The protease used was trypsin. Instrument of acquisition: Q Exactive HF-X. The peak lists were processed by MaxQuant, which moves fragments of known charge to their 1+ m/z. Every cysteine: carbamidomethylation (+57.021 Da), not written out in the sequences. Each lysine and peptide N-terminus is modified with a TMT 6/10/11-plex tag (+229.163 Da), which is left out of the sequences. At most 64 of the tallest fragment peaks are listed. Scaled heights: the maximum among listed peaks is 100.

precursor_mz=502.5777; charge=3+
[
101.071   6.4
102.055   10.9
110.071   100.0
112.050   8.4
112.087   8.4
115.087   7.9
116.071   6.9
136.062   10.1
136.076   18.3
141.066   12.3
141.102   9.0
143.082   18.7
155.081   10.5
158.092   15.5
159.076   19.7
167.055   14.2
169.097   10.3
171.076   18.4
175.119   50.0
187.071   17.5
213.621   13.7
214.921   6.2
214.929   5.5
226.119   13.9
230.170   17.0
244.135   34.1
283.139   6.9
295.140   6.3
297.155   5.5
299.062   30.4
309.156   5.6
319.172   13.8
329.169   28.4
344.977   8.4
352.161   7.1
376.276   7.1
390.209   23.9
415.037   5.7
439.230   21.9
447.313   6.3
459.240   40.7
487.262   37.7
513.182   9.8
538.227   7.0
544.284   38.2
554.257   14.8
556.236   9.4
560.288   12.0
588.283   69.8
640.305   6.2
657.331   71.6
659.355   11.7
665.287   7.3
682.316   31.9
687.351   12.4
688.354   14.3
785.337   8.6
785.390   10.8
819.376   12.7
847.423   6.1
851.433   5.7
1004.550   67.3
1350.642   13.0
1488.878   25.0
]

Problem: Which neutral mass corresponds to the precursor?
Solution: 1504.711 Da, from (m/z − 1.00728) × 3.

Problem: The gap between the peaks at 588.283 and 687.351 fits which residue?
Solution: The match is valine (V): gap 99.068, residue mass 99.068.

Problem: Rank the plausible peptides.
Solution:
1. NDEVHQDTYR (confidence 99%)

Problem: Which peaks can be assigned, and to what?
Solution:
Imm-Q 101.071
Imm-E 102.055
Imm-H 110.071
Imm-R-NH3 112.087
Imm-Y 136.076
y1-NH3 158.092
y1 175.119
intact tag 230.170
y3 439.230
b2 459.240
y4 554.257
a3 560.288
b3 588.283
a4 659.355
y5-NH3 665.287
y5 682.316
b4 687.351
y6 819.376

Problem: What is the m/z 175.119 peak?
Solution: m/z 175.119 corresponds to y1, i.e. the last residue (R), charge 1+.

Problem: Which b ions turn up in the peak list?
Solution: b2, b3 and b4.

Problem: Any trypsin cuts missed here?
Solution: No missed cleavages.

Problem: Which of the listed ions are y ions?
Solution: y1, y3, y4, y5 and y6.